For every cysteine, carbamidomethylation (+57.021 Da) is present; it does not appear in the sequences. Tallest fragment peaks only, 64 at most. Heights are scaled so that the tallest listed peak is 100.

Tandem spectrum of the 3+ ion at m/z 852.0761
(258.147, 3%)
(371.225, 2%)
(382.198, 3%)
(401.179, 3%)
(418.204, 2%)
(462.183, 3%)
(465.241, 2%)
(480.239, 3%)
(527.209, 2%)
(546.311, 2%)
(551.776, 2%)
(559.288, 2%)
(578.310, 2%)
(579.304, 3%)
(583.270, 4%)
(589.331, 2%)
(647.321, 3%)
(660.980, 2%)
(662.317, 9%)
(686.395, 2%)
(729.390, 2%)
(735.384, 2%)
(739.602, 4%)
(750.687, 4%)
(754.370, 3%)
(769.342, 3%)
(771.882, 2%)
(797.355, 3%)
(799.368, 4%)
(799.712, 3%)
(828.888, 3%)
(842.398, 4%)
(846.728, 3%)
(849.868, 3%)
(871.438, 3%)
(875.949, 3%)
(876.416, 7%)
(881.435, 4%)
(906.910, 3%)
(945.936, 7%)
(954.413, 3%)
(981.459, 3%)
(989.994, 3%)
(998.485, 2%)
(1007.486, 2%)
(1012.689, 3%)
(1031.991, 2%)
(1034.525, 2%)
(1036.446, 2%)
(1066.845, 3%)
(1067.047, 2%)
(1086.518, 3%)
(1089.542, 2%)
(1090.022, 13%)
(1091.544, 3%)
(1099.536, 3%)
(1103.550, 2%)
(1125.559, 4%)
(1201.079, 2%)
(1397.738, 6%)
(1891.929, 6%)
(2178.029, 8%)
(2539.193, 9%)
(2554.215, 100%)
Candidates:
1. GTFASLSELHCD(-18.01)KLHVDPENFR: very low
2. GTFASLSE(-18.01)LHCDKLHVDPENFR: very low
Localization is not certain.
Fragment assignments for the first candidate:
559.29,b6-H2O
662.32,y5
876.42,y7
881.44,y14²⁺
945.94,y15²⁺
1089.54,y18²⁺
2178.03,y18
2554.22,precursor

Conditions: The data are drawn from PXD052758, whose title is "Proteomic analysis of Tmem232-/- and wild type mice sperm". The sample under study is from Mus musculus. Sample conditions: material: sperm from caudal epididymis; time: 8 weeks old; multiplexed genotypes: Tmem232 knockout and wild type. The digestion used trypsin. Source instrument: timsTOF Pro. The peak lists were processed by MaxQuant, which moves fragments of known charge to their 1+ m/z.